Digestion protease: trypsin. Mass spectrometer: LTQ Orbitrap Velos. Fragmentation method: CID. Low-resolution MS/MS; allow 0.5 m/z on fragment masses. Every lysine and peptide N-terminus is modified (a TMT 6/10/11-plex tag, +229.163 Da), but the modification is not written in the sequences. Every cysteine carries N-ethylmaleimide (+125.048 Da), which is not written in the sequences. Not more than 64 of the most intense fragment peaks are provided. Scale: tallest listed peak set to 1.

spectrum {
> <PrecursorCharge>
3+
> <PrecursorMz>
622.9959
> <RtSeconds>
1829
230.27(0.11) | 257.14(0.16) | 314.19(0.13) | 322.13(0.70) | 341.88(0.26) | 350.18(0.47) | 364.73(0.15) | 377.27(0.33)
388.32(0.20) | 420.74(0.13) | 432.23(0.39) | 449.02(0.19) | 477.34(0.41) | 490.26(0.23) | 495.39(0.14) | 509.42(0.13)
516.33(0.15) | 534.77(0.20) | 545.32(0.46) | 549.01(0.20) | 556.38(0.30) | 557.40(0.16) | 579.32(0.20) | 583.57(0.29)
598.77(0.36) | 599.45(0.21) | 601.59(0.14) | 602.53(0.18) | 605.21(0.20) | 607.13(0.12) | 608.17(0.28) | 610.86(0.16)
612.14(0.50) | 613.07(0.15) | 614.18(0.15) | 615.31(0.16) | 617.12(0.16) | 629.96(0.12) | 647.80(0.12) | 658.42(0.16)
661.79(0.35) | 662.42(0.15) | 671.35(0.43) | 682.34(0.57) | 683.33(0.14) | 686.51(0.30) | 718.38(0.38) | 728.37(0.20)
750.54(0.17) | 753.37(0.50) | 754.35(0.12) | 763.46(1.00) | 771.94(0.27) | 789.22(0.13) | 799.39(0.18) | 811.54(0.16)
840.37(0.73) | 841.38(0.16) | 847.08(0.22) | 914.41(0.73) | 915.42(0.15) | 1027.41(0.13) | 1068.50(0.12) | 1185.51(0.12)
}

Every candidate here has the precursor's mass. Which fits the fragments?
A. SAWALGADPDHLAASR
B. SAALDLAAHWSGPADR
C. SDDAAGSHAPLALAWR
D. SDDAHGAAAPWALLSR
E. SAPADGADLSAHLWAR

Choice E (SAPADGADLSAHLWAR).

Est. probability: 99%
Peak assignments:
341.88: y5 2+
377.27: y6 2+
388.32: b2
420.74: y7 2+
432.23: y3
477.34: y8 2+
534.77: y9 2+
545.32: y4
556.38: b4
598.77: y11 2+
617.12: precursor-H2O 3+
661.79: b12 2+
671.35: b5
682.34: y5
683.33: y5 isotope
718.38: b13 2+
728.37: b6
753.37: y6
754.35: y6 isotope
799.39: b7
811.54: b14 2+
840.37: y7
841.38: y7 isotope
847.08: b15 2+
914.41: b8
915.42: b8 isotope
1027.41: b9
1068.50: y9
1185.51: b11